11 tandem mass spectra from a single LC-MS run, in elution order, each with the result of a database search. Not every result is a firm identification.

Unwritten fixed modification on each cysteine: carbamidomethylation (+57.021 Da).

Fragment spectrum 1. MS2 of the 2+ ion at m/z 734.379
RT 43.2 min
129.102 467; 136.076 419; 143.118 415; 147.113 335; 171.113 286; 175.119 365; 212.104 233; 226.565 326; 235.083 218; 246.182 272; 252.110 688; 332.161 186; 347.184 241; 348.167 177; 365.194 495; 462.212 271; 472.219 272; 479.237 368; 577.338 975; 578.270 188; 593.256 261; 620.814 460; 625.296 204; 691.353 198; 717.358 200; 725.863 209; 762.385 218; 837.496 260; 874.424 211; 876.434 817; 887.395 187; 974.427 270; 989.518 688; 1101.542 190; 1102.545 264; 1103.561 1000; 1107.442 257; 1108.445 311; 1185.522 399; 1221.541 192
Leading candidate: INHNINALNSW[+15.9949]R
Probability correct: 70%
Observed mass: 1466.743 Da
Matched peaks:
175.119,y1
578.270,y4
691.353,y5
762.385,y6
876.434,y7
989.518,y8
1103.561,y9
620.814,y10^2
365.194,b3
479.237,b4
347.184,b3-H2O
348.167,b3-NH3
462.212,b4-NH3
725.863,parent-NH3^2
252.110,internal NH

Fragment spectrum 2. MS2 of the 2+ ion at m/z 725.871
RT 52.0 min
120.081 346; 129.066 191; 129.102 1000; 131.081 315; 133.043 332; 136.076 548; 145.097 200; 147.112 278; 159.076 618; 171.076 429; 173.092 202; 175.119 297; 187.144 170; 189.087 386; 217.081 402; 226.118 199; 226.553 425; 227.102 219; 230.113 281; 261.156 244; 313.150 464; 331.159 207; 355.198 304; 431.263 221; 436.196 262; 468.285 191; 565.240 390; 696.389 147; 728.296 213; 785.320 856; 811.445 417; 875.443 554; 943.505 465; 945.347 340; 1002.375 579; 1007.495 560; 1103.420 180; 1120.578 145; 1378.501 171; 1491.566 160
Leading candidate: SAATLGGW[+15.9949]M[+15.9949]LGINK
Probability correct: 70%
Observed mass: 1449.727 Da
Matched peaks:
147.112,y1
261.156,y2
431.263,y4
1007.495,y9
1120.578,y10
159.076,b2
230.113,b3
331.159,b4
129.102,y1-H2O
313.150,b4-H2O
131.081,a2

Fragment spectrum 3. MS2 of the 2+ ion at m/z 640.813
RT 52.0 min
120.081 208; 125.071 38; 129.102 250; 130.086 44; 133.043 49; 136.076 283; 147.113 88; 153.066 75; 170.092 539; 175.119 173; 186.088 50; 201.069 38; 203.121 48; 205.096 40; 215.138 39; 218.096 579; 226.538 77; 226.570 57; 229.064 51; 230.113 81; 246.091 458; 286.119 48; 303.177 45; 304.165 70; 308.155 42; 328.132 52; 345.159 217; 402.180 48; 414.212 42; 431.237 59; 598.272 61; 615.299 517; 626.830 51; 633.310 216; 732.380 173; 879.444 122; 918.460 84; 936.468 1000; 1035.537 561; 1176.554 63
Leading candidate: NMVGFVW[+15.9949]QGAR
Probability correct: 90%
Chemical formula: C57H85N17O15S | Protein's organism: Fervidobacterium pennivorans | Observed mass: 1279.611 Da
Matched peaks:
175.119,y1
303.177,y3
431.237,y4
633.310,y5
732.380,y6
879.444,y7
936.468,y8
1035.537,y9
246.091,b2
345.159,b3
402.180,b4
414.212,y4-NH3
229.064,b2-NH3
328.132,b3-NH3
218.096,a2
186.088,internal QG
205.096,internal GF
304.165,internal VGF
120.081,imm F

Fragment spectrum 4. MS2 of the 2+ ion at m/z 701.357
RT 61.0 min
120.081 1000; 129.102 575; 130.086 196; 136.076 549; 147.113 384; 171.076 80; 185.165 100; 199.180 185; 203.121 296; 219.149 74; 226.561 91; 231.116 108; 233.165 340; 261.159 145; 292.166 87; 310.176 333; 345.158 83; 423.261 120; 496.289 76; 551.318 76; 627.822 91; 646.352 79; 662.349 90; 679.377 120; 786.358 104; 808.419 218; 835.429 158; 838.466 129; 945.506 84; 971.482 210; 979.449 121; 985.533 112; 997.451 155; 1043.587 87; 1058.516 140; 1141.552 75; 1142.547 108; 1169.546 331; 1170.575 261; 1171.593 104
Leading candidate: FLT[-18.0106]SYEQQLYK
Probability correct: 90%
Chemical formula: C67H96N14O19 | Protein's organism: Fervidobacterium pennivorans | Observed mass: 1400.699 Da
Matched peaks:
147.113,y1
310.176,y2
423.261,y3
551.318,y4
679.377,y5
808.419,y6
971.482,y7
1058.516,y8
1141.552,y9
627.822,y10^2
261.159,b2
979.449,b8
129.102,y1-H2O
130.086,y1-NH3
292.166,y2-H2O
662.349,y5-NH3
233.165,a2
171.076,internal T[-18.0106]S
120.081,imm F
136.076,imm Y

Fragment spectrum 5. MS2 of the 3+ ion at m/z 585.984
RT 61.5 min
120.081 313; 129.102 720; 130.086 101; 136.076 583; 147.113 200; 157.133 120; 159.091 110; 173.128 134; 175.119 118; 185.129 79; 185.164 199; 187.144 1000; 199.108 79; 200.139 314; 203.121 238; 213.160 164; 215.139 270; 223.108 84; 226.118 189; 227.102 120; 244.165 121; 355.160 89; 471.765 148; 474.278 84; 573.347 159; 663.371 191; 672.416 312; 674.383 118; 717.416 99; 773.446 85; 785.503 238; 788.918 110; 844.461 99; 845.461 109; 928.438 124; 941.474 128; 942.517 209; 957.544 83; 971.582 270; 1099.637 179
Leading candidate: TLESPQ[+0.9840]GAWIVVNGKR
Probability correct: 95%
Chemical formula: C78H126N22O24 | Protein's organism: Fervidobacterium pennivorans | Observed mass: 1754.930 Da
Matched peaks:
175.119,y1
474.278,y4
573.347,y5
672.416,y6
785.503,y7
971.582,y8
1099.637,y10
663.371,y12^2
215.139,b2
187.144,a2
355.160,internal PQ[+0.9840]GA
159.091,imm W

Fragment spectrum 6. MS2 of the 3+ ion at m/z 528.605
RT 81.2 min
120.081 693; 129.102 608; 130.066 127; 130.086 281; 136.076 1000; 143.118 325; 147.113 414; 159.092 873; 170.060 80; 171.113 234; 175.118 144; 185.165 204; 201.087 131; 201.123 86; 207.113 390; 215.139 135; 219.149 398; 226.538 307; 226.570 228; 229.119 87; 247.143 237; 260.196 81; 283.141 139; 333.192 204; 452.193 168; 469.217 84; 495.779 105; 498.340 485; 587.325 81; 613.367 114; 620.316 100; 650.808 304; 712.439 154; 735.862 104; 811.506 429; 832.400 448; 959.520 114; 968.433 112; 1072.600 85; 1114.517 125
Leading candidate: IGLWD[-18.0106]GKPDTWWK
Probability correct: 45%
Next best: LGLWD[-18.0106]GKPDTWWK - 45%
Observed mass: 1582.793 Da
Matched peaks, taking the likeliest candidate:
147.113,y1
333.192,y2
620.316,y4
832.400,y6
650.808,y10^2
735.862,y12^2
171.113,b2
129.102,y1-H2O
130.086,y1-NH3
143.118,a2
283.141,internal D[-18.0106]GK
469.217,internal WD[-18.0106]GK
159.092,imm W

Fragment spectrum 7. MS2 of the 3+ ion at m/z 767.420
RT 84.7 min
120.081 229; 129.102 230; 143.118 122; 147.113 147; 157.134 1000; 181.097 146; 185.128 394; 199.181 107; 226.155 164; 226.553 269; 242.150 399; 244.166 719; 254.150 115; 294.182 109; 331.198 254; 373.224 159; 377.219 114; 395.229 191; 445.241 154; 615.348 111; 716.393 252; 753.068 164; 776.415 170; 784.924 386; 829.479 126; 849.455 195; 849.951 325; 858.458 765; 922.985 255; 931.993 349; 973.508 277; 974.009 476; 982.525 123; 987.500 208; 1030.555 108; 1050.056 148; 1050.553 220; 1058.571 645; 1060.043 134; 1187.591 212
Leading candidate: ALGLT[-18.0106]FFSERPGNVLTAVNSPK
Probability correct: 85%
Chemical formula: C105H166N28O30 | Protein's organism: Fervidobacterium pennivorans | Observed mass: 2299.238 Da
Matched peaks:
147.113,y1
244.166,y2
331.198,y3
445.241,y4
615.348,y6
716.393,y7
829.479,y8
784.924,y15^2
858.458,y16^2
931.993,y17^2
973.508,y18^2
1058.571,y20^2
185.128,b2
242.150,b3
129.102,y1-H2O
226.155,y2-H2O
776.415,y15-NH3^2
849.455,y16-H2O^2
849.951,y16-NH3^2
922.985,y17-H2O^2
1050.056,y20-NH3^2
157.134,a2
254.150,internal GLT[-18.0106]
120.081,imm F
974.009,y18^2 iso1
1050.553,y20-NH3^2 iso1

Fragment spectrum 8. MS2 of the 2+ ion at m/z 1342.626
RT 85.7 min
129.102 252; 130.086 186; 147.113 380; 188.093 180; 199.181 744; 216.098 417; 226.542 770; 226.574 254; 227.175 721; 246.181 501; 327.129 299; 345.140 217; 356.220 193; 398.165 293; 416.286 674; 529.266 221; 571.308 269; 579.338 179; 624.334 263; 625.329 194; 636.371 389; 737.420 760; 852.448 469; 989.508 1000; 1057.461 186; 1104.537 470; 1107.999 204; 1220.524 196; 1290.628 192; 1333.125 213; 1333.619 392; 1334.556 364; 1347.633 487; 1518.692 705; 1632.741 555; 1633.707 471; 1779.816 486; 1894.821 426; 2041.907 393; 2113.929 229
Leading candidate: LLENTAFDFNGNGWDHDTGYGLVK as its M+1 isotope
Probability correct: 99%
Chemical formula: C121H171N31O39 | Protein's organism: Fervidobacterium pennivorans | Observed mass: 2683.237 Da (M+1 peak)
Matched peaks:
147.113,y1
246.181,y2
416.286,y4
636.371,y6
737.420,y7
852.448,y8
989.508,y9
1104.537,y10
1290.628,y11
1347.633,y12
1518.692,y14
1632.741,y15
1779.816,y16
1894.821,y17
2041.907,y18
227.175,b2
356.220,b3
571.308,b5
129.102,y1-H2O
130.086,y1-NH3
1220.524,y22-NH3^2
624.334,b6-H2O
625.329,b6-NH3
199.181,a2
1333.125,parent-H2O^2
1333.619,parent-NH3^2
216.098,internal NT
327.129,internal ENT-H2O
345.140,internal ENT

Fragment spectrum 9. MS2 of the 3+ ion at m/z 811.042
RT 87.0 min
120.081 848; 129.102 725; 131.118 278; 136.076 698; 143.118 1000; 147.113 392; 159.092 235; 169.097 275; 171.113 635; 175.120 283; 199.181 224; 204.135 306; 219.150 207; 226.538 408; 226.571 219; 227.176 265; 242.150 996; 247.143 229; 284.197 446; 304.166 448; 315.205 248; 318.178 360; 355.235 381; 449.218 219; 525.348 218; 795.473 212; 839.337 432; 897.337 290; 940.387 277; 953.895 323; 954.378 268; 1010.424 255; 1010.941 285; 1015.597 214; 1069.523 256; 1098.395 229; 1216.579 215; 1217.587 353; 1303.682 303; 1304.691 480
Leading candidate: GILQLLLASH[+15.9949]DGDCT[-18.0106]TCEMNGK
Probability correct: 20%
Next best: GILQLLLASHDGDCT[-18.0106]TCEM[+15.9949]NGK - 5%; GILQLLLASHDGDCTT[-18.0106]CEM[+15.9949]NGK - 5%
Observed mass: 2430.104 Da
Matched peaks, taking the likeliest candidate:
147.113,y1
204.135,y2
318.178,y3
449.218,y4
839.337,y7
897.337,y16^2
953.895,y17^2
1010.424,y18^2
171.113,b2
284.197,b3
525.348,b5
129.102,y1-H2O
143.118,a2
355.235,internal ILQ

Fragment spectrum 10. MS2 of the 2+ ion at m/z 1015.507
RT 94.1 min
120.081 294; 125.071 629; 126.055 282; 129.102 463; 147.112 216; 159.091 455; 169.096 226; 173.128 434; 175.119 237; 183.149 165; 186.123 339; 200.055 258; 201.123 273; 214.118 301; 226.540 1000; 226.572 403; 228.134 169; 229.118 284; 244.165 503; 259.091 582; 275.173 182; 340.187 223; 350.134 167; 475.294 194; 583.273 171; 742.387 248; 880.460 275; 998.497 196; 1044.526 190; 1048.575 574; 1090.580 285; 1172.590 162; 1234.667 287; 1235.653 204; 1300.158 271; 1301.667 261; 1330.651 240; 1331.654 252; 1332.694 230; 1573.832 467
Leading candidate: NVWSIEGSLHFW[+15.9949]NLSPK
Probability correct: 35%
Observed mass: 2028.999 Da
Matched peaks:
147.112,y1
244.165,y2
1044.526,y8
1301.667,y11
214.118,b2
129.102,y1-H2O
742.387,y6-H2O
186.123,a2
120.081,imm F
159.091,imm W

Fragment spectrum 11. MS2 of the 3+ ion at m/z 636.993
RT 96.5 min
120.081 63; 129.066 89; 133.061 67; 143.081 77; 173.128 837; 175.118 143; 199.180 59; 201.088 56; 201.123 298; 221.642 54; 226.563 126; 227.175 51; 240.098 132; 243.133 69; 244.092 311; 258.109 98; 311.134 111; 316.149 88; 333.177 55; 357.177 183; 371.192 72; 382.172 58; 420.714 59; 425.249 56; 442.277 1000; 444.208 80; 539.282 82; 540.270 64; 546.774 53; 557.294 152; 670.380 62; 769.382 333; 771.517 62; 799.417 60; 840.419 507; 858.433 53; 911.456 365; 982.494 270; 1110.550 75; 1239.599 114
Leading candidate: SLDQLIEQAAAETD[-18.0106]PAVR
Probability correct: 65%
Next best: SLDQLIEQAAAET[-18.0106]DPAVR - 15%; SLDQLIEQAAAE[-18.0106]TDPAVR - 5%
Protein's organism: Fervidobacterium pennivorans | Observed mass: 1907.957 Da
Matched peaks, taking the likeliest candidate:
175.118,y1
442.277,y4
221.642,y4^2
769.382,y7
840.419,y8
420.714,y8^2
911.456,y9
982.494,y10
1110.550,y11
1239.599,y12
201.123,b2
316.149,b3
444.208,b4
557.294,b5
670.380,b6
799.417,b7
425.249,y4-NH3
546.774,y11-H2O^2
539.282,b5-H2O
540.270,b5-NH3
173.128,a2
143.081,internal AA
199.180,internal LI-CO
201.088,internal AE
227.175,internal LI
240.098,internal EQ-H2O
243.133,internal IE
244.092,internal DQ
258.109,internal EQ
357.177,internal LDQ
371.192,internal IEQ

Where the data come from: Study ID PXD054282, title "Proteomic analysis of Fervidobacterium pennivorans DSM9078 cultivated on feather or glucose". The analysed material came from Fervidobacterium pennivorans DSM 9078. The sample: strain: DSM 9078; genome: CP003260. Enzyme: trypsin. The spectra were recorded on Orbitrap Exploris 480.